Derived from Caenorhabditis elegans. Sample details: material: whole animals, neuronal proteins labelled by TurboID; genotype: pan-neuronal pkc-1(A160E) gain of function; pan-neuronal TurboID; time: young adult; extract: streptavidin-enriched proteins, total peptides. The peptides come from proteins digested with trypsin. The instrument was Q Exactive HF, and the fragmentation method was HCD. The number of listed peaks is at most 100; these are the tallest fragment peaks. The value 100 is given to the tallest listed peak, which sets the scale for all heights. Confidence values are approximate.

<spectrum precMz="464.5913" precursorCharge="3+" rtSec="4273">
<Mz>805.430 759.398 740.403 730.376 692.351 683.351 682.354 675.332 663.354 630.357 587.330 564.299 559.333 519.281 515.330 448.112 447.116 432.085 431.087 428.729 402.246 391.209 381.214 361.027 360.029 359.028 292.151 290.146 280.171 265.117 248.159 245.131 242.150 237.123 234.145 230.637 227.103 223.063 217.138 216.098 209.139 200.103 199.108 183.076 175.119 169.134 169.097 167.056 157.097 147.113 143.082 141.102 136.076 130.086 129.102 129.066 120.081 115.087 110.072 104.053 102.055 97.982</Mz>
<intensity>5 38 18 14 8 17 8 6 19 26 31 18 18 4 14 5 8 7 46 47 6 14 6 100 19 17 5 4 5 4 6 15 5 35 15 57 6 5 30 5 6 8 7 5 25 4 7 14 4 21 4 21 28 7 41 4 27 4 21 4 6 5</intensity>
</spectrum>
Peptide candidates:
1) FRSPVLQTNTTK 90%
Elemental formula: C61H102N18O19
Calculated mass: 1390.7569 Da
Error: -3.4 ppm
Bonds covered: 6 of 11
Protein match: Isocitrate dehydrogenase [NAD] subunit, mitochondrial (idhg-1, Q20049)
Protein positions: 33-44
Precursor neutral mass: 1390.752 Da
Stretches of unproven order: F1-S3, P4-V5, T8-T10
Explained peaks:
  147.113 y1
  248.159 y2
  564.299 y5
  692.351 y6
  391.209 b3
  587.330 b5
  129.102 y1-18
  130.086 y1-17
  675.332 y6-17
  559.333 a5
  120.081 imm(F)